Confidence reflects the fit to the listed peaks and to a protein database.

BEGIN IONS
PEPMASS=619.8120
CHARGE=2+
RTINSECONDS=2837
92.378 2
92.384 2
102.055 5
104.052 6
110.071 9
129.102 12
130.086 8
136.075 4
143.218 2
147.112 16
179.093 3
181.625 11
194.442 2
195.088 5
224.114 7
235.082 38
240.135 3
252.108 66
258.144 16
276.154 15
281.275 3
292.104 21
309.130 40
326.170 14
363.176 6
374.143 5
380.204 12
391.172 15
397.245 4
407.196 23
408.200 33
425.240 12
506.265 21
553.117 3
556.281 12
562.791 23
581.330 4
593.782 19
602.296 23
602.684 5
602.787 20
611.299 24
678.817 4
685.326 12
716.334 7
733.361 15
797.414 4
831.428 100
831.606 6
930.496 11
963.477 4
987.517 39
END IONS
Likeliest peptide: NHGVPLDVMEK, 99%
PTMs: none; Theoretical neutral mass: 1237.6125 Da; Error: -2.5 ppm; Matched intensity: 82%; Order not fixed by the main ion series: P5-D7
Peak annotations: 831.428 y7+, 252.108 b2+, 309.130 b3+, 987.517 y9+, 235.082 b2-NH3+, 408.200 b4+, 611.299 precursor-NH3++, 562.791 y10++, 407.196 y3+, 506.265 y4+, 292.104 b3-NH3+, 258.144 y2-H2O+, 147.112 y1+, 276.154 y2+, 733.361 b7+, 391.172 b4-NH3+, 326.170 int. PLD, 425.240 int. VPLD, 556.281 int. PLDVM, 380.204 a4+, 685.326 int. PLDVME, 129.102 y1-H2O+, 930.496 y8+, 110.071 Imm-H, 130.086 y1-NH3+, 224.114 a2+, 716.334 b7-NH3+, 104.052 Imm-M, 195.088 int. HG, 102.055 Imm-E, 963.477 b9+

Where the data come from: Sampled organism(s): Arabidopsis thaliana. Cleavage enzyme: trypsin. The fragmentation method was HCD, and the measurements were made on Orbitrap Fusion.